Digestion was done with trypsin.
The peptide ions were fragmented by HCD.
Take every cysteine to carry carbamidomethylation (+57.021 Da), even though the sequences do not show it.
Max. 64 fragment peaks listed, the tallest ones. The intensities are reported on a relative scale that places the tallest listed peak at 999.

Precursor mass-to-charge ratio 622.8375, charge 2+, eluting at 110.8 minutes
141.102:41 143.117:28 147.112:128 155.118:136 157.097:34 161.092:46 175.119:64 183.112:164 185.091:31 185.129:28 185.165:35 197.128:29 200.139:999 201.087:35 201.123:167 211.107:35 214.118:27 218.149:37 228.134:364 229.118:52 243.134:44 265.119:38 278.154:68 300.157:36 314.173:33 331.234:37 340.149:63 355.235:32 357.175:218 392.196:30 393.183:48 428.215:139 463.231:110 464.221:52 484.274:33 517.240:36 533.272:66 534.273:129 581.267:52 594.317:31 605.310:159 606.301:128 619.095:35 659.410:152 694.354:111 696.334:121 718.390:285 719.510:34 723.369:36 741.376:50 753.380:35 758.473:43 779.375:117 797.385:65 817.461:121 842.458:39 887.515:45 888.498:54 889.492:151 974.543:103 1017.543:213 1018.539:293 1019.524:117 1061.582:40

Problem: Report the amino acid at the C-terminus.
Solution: That is lysine (K).

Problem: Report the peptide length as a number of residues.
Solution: The peptide is 12 residues long.

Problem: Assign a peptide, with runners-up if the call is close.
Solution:
  NIEAVLAAANMK (99%)

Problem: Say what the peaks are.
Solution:
147.112 → y1
185.129 → internal-LA
200.139 → a2
201.087 → internal-EA
211.107 → b2-NH3
214.118 → internal-AAA
228.134 → b2
243.134 → internal-IE
278.154 → y2
300.157 → internal-EAV
314.173 → internal-IEA
340.149 → b3-NH3
355.235 → internal-AVLA
357.175 → b3
392.196 → y3
428.215 → b4
463.231 → y4
517.240 → y5-NH3
534.273 → y5
605.310 → y6
718.390 → y7
817.461 → y8
888.498 → y9
1017.543 → y10

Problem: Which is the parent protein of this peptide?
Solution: Putative translation initiation inhibitor (tdcF, Q6MM76, Bdellovibrio bacteriovorus), residues 57 to 68.

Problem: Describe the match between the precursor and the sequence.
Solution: The m/z calculates to 622.8370, so the error is +0.8 ppm.

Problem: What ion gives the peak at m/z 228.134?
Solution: Identity of m/z 228.134: b2 - the first 2 residues (NI), charge 1+.

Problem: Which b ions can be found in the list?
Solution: b2, b3 and b4.